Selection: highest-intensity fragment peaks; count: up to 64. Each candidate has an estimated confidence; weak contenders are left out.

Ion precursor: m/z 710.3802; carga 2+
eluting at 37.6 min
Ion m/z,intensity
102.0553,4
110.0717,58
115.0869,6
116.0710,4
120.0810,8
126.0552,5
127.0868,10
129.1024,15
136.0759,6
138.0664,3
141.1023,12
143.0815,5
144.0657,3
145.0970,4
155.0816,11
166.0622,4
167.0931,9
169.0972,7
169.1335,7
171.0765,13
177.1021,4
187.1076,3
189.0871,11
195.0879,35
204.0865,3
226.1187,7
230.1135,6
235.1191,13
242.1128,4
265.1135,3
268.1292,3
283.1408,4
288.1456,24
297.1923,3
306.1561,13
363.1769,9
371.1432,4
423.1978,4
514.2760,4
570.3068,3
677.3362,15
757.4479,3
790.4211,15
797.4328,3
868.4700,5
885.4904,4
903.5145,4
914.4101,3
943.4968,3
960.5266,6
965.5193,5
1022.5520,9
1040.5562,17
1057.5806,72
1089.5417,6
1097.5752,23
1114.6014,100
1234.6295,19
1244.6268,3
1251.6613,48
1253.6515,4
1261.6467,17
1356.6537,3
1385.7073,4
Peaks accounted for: 110.07 -> H immonium | 127.09 -> internal GP-CO | 136.08 -> Y immonium | 141.10 -> a2 | 155.08 -> internal GP | 167.09 -> internal HG-CO | 169.10 -> b2 | 195.09 -> internal HG | 226.12 -> internal QP | 230.11 -> y2 | 235.12 -> internal PH | 288.15 -> b3-H2O | 306.16 -> b3 | 363.18 -> b4 | 514.28 -> y4 | 677.34 -> y5 | 790.42 -> y6 | 943.50 -> y8-NH3 | 960.53 -> y8 | 1040.56 -> y9-NH3 | 1057.58 -> y9 | 1097.58 -> y10-NH3 | 1114.60 -> y10 | 1234.63 -> y11-NH3 | 1251.66 -> y11
Putative peptide: APHGPGLIYRQPN - high, 99%
Mods: none; Elemental formula: C64H98N20O17; Calculated monoisotopic mass: 1418.7419 Da; Precursor mass error: +2.8 ppm; Bonds covered: 8 of 12; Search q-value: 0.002; Protein's organism: Homo sapiens; Precursor neutral mass: 1418.746 Da

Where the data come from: Origin (species): Homo sapiens. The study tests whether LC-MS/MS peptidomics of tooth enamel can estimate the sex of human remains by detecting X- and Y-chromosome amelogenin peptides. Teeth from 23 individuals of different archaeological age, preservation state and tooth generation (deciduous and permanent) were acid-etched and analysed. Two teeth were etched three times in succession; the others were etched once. Recorded for this sample: material: tooth enamel (archaeological remains). Measurement was carried out with no protease digestion. Measurements were performed with Q Exactive as the instrument.